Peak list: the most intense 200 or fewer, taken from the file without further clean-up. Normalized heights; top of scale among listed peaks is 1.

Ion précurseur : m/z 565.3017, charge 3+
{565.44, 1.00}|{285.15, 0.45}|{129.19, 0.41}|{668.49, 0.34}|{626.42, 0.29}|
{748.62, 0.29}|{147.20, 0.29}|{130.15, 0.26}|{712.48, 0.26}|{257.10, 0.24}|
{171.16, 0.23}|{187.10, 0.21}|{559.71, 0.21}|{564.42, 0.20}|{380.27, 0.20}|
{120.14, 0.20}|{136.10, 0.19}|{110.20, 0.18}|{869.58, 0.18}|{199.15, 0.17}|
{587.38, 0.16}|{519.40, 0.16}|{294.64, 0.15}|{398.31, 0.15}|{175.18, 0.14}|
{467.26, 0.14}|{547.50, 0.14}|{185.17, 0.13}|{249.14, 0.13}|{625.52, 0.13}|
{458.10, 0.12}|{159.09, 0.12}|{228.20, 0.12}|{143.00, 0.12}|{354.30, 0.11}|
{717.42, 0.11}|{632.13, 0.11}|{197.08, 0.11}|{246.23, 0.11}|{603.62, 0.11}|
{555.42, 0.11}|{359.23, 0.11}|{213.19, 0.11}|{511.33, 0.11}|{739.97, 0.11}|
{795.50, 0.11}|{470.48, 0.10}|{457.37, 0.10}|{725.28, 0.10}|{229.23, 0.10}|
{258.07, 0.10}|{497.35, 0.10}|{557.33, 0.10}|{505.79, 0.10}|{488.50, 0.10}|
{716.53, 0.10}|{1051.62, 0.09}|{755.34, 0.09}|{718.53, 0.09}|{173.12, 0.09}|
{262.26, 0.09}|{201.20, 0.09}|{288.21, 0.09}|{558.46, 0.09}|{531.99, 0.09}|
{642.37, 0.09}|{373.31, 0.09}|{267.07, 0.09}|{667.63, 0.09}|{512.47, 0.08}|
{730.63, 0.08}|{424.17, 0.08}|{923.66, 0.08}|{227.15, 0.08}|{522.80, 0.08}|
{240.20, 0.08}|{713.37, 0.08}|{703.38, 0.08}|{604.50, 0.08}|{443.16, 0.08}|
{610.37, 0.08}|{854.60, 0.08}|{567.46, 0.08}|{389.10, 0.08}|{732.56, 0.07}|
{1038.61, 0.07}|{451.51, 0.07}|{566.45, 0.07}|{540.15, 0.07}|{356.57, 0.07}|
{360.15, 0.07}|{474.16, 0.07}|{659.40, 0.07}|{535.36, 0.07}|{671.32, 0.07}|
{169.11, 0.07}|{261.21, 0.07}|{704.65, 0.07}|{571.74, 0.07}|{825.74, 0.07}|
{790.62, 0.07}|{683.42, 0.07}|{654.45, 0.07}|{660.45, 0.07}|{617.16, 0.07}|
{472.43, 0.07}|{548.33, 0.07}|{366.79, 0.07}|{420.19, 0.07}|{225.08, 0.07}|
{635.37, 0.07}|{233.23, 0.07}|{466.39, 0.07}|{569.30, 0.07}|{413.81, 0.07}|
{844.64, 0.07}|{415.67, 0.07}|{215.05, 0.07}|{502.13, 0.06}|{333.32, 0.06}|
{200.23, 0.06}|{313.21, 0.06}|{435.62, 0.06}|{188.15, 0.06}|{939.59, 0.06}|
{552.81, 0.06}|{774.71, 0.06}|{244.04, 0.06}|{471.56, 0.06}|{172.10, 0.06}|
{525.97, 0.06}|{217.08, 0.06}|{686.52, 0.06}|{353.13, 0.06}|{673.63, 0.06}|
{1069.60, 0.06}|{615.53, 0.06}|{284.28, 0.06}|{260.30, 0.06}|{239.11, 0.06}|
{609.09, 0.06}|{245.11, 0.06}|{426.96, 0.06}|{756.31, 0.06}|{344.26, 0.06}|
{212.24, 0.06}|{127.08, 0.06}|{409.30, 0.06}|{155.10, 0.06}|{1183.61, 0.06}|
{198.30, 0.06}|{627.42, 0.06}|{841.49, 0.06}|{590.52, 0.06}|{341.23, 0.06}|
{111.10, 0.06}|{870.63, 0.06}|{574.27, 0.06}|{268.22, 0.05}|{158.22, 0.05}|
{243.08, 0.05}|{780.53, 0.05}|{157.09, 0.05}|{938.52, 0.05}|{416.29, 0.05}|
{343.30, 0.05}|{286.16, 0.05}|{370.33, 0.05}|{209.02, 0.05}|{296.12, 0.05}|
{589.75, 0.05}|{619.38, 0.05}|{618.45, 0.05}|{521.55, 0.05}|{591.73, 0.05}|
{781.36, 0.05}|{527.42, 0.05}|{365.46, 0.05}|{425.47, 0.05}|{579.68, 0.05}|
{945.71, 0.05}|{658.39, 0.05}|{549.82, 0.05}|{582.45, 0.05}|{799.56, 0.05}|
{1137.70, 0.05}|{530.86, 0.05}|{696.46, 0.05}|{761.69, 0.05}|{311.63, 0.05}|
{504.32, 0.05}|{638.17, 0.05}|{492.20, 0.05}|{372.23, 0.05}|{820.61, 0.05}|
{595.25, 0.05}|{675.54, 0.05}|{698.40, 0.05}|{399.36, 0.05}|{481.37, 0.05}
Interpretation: HFILDENLSHEIVK
Certainty: 99%
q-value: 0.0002
Precursor neutral mass: 1692.883 Da
Fragment ions: 147.20 = y1; 246.23 = y2; 625.52 = y5; 712.48 = y6; 939.59 = y8; 1183.61 = y10; 285.15 = b2; 398.31 = b3; 626.42 = b5; 869.58 = b7; 1069.60 = b9; 668.49 = b11 2+; 774.71 = b13 2+; 129.19 = y1-H2O; 380.27 = b3-H2O; 370.33 = a3; 1051.62 = b9-H2O or y9-NH3; 559.71 = precursor-H2O 3+; 110.20 = Imm-H; 120.14 = Imm-F; 399.36 = b3 13C; 627.42 = b5 13C; 713.37 = y6 13C; 870.63 = b7 13C

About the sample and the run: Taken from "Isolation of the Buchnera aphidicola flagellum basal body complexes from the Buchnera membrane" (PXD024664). The sample derives from Buchnera aphidicola str. APS (Acyrthosiphon pisum). Buchnera cells isolated from pea aphids, lysed (lysozyme, EDTA, Triton, DNase), pH 10, 5000g spins, 30,000g pellet in TET buffer; SDS-PAGE bands excised; C18 nanoLC-MS/MS on Orbitrap Fusion, HCD; SEQUEST/Proteome Discoverer. Experimental condition: strain: APS (symbiont of Acyrthosiphon pisum); material: Buchnera cells isolated from pea aphids; host: Acyrthosiphon pisum line LSR1, 4th instar. Digested with trypsin. The peptides were measured on Orbitrap Fusion. Fragment m/z values are accurate only to about 0.5.